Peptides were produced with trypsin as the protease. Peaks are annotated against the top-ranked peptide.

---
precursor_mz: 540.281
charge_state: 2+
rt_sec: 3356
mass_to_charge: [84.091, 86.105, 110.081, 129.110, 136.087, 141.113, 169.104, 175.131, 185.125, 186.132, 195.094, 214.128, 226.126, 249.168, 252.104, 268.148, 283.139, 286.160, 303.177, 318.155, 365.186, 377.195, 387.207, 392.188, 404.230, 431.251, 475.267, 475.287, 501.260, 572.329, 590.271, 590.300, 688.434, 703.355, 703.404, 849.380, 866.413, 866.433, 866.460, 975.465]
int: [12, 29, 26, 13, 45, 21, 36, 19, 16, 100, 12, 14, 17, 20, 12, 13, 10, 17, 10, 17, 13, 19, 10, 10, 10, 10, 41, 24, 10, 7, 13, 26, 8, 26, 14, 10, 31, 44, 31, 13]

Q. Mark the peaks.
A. y2 +QR at 303.177; y3 +T at 404.230; y4 +A at 475.267; y5 +N[Deamidated] at 590.300; y7 +YL at 866.433; y3-NH3 at 387.207

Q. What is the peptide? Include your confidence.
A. NVYLN[Deamidated]ATQR
Confidence in the match: 99%

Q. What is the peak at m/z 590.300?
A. m/z 590.300 is due to y5, that is, the last 5 residues (NATQR), charge 1+.

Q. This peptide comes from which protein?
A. Pantothenate synthetase (panC, P56061, Helicobacter pylori), residues 188 to 196.

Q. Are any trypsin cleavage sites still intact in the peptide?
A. None present.

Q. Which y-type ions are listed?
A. y2, y3, y4, y5 and y7.